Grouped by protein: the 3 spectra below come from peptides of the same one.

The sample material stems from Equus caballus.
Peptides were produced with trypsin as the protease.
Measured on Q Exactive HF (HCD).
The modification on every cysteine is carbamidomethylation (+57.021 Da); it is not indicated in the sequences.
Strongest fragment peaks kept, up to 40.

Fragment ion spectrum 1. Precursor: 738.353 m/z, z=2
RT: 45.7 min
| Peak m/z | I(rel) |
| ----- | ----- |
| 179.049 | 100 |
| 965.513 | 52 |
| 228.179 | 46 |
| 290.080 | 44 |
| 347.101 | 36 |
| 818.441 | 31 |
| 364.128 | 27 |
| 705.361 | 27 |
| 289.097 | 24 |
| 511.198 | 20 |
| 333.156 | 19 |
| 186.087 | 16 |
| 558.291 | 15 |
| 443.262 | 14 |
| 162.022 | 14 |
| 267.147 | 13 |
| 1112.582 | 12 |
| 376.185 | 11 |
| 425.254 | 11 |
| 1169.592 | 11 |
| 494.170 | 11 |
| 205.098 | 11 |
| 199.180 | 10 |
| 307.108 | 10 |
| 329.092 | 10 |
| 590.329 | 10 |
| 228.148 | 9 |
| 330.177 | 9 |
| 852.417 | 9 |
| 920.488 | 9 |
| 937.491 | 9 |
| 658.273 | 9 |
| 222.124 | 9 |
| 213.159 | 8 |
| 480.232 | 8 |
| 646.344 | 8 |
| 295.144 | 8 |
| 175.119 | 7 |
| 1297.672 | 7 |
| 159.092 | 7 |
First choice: SGGKLDFLFFGQC
Conf.: secure, 99%
Peak identities: y1 at 179.049 | GQ internal at 186.087 | FG internal at 205.098 | FF-CO internal at 267.147 | y2-H2O at 289.097 | y2-NH3 at 290.080 | FF internal at 295.144 | y2 at 307.108 | b4 at 330.177 | FGQ internal at 333.156 | y3-NH3 at 347.101 | y3 at 364.128 | LDF internal at 376.185 | b5-H2O at 425.254 | b5 at 443.262 | y4-NH3 at 494.170 | y4 at 511.198 | b6 at 558.291 | y5 at 658.273 | b7 at 705.361 | b8 at 818.441 | b9 at 965.513 | b10 at 1112.582 | b11 at 1169.592 | b12 at 1297.672

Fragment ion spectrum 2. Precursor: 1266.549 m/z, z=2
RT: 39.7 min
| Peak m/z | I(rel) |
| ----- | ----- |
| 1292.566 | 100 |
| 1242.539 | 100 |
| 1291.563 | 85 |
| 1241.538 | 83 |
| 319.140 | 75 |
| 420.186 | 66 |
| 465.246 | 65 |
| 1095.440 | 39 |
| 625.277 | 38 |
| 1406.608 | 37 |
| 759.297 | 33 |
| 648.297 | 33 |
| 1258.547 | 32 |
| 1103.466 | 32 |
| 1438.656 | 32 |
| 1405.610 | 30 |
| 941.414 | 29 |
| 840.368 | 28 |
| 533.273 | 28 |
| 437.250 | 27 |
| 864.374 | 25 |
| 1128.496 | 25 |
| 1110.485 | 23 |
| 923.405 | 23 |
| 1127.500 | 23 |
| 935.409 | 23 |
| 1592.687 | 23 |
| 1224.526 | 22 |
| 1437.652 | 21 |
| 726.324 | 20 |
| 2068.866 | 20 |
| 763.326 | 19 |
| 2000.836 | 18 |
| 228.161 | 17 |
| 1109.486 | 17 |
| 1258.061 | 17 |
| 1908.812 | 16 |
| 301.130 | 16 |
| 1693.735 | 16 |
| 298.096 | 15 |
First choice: DVLHCTNTWNPVCATDDITYH
Conf.: secure, 99%
Peak identities: HC internal at 298.096 | y2-H2O at 301.130 | y2 at 319.140 | y3 at 420.186 | a4 at 437.250 | b4 at 465.246 | y4 at 533.273 | b5 at 625.277 | y5 at 648.297 | b6 at 726.324 | y6 at 763.326 | b7 at 840.368 | y7 at 864.374 | b8-H2O at 923.405 | y8 at 935.409 | b8 at 941.414 | y9 at 1095.440 | b9-H2O at 1109.486 | b9-H2O M+1 at 1110.485 | b9 at 1127.500 | b9 M+1 at 1128.496 | b10 at 1241.538 | b10 M+1 at 1242.539 | y11 at 1291.563 | y11 M+1 at 1292.566 | y12 at 1405.610 | y12 M+1 at 1406.608 | b12 at 1437.652 | b12 M+1 at 1438.656

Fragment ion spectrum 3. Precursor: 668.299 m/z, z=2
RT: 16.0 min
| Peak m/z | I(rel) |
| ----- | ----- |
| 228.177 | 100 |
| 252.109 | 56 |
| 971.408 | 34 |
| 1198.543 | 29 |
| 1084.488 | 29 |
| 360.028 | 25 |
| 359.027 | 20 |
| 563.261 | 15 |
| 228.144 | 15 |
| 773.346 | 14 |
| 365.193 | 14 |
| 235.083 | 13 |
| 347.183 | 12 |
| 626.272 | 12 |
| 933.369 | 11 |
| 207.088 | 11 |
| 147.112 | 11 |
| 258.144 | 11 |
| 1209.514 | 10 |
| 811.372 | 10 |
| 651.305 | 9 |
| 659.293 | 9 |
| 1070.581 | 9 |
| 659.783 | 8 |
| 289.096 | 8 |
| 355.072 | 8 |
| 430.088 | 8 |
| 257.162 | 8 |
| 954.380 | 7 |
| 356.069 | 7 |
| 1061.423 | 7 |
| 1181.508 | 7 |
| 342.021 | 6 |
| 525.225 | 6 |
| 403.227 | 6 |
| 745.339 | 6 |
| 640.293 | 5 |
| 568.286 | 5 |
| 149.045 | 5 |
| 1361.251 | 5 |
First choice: HNICTFCQQK
Conf.: secure, 99%
Peak identities: y1 at 147.112 | b2-NH3 at 235.083 | b2 at 252.109 | y2-H2O at 257.162 | y2-NH3 at 258.144 | CQ internal at 289.096 | b3-H2O at 347.183 | b3 at 365.193 | y3 at 403.227 | b4 at 525.225 | y4 at 563.261 | b5 at 626.272 | parent-H2O^2 at 659.293 | parent-NH3^2 at 659.783 | b6 at 773.346 | y6 at 811.372 | b7 at 933.369 | y7-NH3 at 954.380 | y7 at 971.408 | b8 at 1061.423 | y8 at 1084.488 | y9-NH3 at 1181.508 | y9 at 1198.543

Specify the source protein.
Kazal-like domain-containing protein (LOC106781590, A0A3Q2I1A3).

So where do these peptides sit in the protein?
DVLHCTNTWNPVCATDDITYH (124-144), HNICTFCQQK (144-153), SGGKLDFLFFGQC (156-168).

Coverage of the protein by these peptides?
Coverage: 43 of 169 residues, 25%.